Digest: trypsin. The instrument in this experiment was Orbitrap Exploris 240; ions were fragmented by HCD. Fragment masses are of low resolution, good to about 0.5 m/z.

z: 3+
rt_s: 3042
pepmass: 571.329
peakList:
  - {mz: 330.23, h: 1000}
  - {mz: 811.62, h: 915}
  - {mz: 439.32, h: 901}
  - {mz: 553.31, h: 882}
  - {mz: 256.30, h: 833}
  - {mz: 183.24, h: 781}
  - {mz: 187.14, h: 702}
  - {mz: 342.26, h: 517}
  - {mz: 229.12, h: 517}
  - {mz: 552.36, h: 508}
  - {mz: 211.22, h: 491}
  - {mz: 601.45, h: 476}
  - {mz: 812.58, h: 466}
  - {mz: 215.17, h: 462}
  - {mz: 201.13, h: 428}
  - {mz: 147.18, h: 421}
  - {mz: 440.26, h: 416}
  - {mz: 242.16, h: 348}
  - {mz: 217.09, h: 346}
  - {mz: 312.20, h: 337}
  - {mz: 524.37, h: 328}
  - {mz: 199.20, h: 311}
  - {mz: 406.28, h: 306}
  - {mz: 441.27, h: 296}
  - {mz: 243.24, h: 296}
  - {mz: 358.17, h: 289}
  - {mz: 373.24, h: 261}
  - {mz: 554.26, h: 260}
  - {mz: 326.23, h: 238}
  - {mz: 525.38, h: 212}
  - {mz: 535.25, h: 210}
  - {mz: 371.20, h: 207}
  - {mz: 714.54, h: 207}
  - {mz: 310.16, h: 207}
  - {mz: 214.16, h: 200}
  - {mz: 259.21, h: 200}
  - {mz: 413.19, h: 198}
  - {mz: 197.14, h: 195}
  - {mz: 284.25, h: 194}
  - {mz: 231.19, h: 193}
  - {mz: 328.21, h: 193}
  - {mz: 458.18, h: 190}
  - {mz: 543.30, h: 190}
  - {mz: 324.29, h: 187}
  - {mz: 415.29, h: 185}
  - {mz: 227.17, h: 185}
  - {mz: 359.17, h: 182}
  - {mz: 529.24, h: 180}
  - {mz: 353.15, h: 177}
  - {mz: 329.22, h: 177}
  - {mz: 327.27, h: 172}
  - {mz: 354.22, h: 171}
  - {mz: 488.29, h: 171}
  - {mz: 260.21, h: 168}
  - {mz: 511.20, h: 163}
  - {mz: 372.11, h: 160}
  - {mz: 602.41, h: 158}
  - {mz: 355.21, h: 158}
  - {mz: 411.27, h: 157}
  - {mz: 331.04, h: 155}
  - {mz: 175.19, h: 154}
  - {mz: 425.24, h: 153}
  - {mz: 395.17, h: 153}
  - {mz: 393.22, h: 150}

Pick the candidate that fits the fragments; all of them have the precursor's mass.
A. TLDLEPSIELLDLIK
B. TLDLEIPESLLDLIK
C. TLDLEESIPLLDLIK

TLDLEESIPLLDLIK, option C.

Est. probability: 0.99
Peak labels: y1 = 147.18, a2 or y3++ = 187.14, b2-H2O = 197.14, b2 = 215.17, y2 = 260.21, b3-H2O = 312.20, b3 = 330.23, y3 = 373.24, y7++ = 406.28, a4 = 415.29, y4 = 488.29, y5 = 601.45, y5 isotope = 602.41, y6 = 714.54, y7 = 811.62, y7 isotope = 812.58